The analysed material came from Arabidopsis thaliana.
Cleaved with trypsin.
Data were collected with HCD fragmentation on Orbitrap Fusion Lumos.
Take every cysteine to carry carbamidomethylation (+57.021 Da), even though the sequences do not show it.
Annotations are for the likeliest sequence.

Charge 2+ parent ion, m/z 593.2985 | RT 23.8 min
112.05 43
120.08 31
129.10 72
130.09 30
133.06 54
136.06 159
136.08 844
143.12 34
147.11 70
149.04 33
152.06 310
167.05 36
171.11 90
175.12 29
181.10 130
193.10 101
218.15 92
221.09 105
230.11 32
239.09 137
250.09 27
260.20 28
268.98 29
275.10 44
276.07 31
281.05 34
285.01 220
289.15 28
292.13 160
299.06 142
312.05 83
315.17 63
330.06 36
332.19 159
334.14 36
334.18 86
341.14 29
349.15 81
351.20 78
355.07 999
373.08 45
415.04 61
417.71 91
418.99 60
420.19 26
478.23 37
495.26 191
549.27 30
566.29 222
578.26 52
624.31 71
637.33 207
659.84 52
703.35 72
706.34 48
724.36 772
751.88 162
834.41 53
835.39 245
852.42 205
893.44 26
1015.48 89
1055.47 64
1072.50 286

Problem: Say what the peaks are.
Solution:
136.08 → imm(Y)
724.36 → y7
1072.50 → y10
835.39 → y8-NH3
566.29 → y5
637.33 → y6
852.42 → y8
495.26 → y4
292.13 → internal YQ
332.19 → y3
218.15 → y2
417.71 → y8-H2O^2+
171.11 → b2
1015.48 → y9
334.18 → b3
349.15 → internal GYQ
129.10 → y1-H2O
147.11 → y1
1055.47 → y10-NH3
315.17 → y3-NH3
834.41 → y8-H2O
478.23 → y4-NH3
143.12 → a2
230.11 → internal SAA
549.27 → b5
130.09 → y1-NH3
420.19 → internal AAYN

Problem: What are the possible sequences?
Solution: LGYQSAAYNAK
Reliability: 99%
Next best: none